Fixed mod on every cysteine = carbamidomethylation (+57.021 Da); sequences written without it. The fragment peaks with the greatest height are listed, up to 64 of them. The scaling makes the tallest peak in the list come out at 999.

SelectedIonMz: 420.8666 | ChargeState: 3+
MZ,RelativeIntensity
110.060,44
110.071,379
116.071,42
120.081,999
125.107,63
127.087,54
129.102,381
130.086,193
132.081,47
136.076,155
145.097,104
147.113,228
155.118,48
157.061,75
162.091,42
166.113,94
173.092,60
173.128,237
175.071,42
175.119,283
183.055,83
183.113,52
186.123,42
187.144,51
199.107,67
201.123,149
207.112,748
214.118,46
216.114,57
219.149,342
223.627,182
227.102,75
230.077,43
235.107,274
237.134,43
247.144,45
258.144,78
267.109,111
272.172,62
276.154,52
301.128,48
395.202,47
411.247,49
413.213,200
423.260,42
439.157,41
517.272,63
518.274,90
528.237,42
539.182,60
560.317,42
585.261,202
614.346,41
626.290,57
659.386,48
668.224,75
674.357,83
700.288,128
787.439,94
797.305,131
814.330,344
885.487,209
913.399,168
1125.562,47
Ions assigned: 110.071 [immonium H], 120.081 [immonium F], 129.102 [y1-H2O], 130.086 [y1-NH3], 147.113 [y1], 173.128 [a2], 183.113 [b2-H2O], 186.123 [internal VN-CO], 201.123 [b2], 207.112 [y3++], 214.118 [internal VN], 219.149 [internal FV-CO], 230.077 [internal ND], 235.107 [internal SF], 247.144 [internal FV], 258.144 [y2-H2O], 267.109 [internal HE], 276.154 [y2], 395.202 [y3-H2O], 413.213 [y3], 439.157 [internal GDHE], 528.237 [y4], 585.261 [y5], 700.288 [y6], 797.305 [y7-NH3], 814.330 [y7], 913.399 [y8]
Top hit: LSFVNDGDHEK - 99%
Chemical formula: C54H81N15O20
Calculated mass: 1259.5782 Da
Share of listed intensity explained: 67%
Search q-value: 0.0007
Residues whose order the peaks leave open: L1-S2

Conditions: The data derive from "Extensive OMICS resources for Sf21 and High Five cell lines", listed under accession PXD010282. Species in the dataset: Spodoptera frugiperda and Trichoplusia ni. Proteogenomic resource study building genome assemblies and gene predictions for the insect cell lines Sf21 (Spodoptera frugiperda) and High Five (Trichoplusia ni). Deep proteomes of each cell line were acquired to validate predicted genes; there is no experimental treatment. Sample details: strain: Sf21; material: cells; extract: tryptic peptides, high pH reversed-phase prefractionated; method: MaxQuant Andromeda peak list, HCD FTMS. Protease used: trypsin. The peak lists were processed by MaxQuant, which moves fragments of known charge to their 1+ m/z.